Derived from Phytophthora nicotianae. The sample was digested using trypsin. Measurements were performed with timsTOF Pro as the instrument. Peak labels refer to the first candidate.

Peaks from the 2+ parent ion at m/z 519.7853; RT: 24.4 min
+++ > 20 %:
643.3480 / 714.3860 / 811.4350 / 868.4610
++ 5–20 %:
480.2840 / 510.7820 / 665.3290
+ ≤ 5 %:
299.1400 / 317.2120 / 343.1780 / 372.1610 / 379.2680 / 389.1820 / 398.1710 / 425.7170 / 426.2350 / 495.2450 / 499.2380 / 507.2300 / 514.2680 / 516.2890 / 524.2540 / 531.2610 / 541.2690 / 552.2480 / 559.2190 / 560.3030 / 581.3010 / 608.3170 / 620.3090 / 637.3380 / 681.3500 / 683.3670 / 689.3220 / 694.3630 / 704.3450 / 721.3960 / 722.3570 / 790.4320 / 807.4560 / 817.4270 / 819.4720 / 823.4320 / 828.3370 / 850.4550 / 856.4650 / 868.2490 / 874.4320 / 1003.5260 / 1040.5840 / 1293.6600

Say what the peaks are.
480.2840 y(4)
643.3480 y(5)
714.3860 y(6)
811.4350 y(7)
868.4610 y(8)
722.3570 b(7)
704.3450 b(7)-H2O
817.4270 b(8)-H2O
694.3630 a(7)
510.7820 p-H2O²⁺
389.1820 int GPAY
398.1710 int AYY
665.3290 int PAYYLG

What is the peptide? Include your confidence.
GLGPAYYLGK, high

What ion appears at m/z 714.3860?
m/z 714.3860 is due to y(6), that is, the last 6 residues (AYYLGK), charge 1+.

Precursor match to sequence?
A theoretical m/z of 519.7846 puts the error at +1.4 ppm.